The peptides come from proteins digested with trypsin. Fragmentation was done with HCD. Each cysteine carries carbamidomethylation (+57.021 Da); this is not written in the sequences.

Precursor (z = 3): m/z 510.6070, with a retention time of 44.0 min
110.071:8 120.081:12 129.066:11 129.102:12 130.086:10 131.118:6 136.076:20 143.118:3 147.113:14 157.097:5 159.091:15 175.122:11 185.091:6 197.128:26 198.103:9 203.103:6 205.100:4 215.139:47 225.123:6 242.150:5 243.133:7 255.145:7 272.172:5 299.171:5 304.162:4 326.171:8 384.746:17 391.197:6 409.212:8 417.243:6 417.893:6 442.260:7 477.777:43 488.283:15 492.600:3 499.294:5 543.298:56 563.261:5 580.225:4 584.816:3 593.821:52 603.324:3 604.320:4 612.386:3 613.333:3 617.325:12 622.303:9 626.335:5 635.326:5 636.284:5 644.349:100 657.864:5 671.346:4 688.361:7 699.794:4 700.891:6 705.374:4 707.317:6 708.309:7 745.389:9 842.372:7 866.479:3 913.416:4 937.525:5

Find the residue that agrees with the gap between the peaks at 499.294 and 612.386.
The residue mass of leucine or isoleucine (L/I) is 113.084, which matches the gap of 113.092.

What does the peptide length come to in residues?
It has 13 residues.

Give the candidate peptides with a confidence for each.
EITTMADRINLPR
Certainty: 0.99

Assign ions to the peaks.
[(175.122, "y1"), (272.172, "y2"), (499.294, "y4"), (612.386, "y5"), (384.746, "y6^2"), (442.260, "y7^2"), (477.777, "y8^2"), (543.298, "y9^2"), (593.821, "y10^2"), (644.349, "y11^2"), (700.891, "y12^2"), (243.133, "b2"), (255.145, "y2-17"), (866.479, "y7-17"), (937.525, "y8-17"), (584.816, "y10-18^2"), (225.123, "b2-18"), (326.171, "b3-18"), (215.139, "a2"), (185.091, "int. TT-18"), (203.103, "int. TT")]

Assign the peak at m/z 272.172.
The ion observed at m/z 272.172 is y2. It represents the last 2 residues (PR), charge 1+.